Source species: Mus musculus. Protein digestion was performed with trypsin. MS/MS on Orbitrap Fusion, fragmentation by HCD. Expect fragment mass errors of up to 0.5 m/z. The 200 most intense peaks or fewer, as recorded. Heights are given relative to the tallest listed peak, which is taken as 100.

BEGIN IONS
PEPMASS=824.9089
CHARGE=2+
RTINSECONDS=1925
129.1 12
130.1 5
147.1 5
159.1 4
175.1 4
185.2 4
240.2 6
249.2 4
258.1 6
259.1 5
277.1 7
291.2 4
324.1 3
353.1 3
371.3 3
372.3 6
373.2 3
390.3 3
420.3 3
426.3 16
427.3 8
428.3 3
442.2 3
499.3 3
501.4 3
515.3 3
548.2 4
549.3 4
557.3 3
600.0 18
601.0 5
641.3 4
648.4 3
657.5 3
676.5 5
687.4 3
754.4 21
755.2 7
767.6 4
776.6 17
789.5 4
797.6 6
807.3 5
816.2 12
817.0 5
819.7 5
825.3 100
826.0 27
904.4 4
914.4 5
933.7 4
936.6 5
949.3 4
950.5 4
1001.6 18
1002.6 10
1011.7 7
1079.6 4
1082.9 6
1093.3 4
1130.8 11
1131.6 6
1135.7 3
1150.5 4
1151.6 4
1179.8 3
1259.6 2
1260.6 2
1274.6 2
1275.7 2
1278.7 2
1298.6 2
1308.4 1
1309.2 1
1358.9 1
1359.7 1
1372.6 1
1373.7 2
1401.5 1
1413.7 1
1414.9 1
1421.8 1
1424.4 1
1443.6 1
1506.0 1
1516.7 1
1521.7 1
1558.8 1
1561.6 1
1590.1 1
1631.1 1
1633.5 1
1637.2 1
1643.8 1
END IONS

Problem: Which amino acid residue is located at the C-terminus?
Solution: Lysine, symbol K.

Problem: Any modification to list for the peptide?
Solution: No, none to report.

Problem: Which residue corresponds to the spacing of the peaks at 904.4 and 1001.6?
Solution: It works out to 97.2, which fits proline (P) (residue mass 97.1).

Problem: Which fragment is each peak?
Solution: y1+ (147.1), y3+ (291.2), y4+ (420.3), y5+ (548.2), y7+ (789.5), y8+ (904.4), y9+ (1001.6), y10+ (1130.8), y11+ (1259.6), y12+ (1372.6), b2+ (277.1), b3+ (390.3), b5+ (648.4), b11+ (1358.9), y1-H2O+ (129.1), b3-H2O+ (372.3), a2+ (249.2), precursor-H2O++ (816.2), y9+ M+1 (1002.6), y10+ M+1 (1131.6)

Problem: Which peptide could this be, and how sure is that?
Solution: EFLEEPDKLQEGSK
Confidence in the match: 99%

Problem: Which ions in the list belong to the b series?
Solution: b2, b3, b5 and b11.

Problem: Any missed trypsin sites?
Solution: The sequence shows 1: after K8.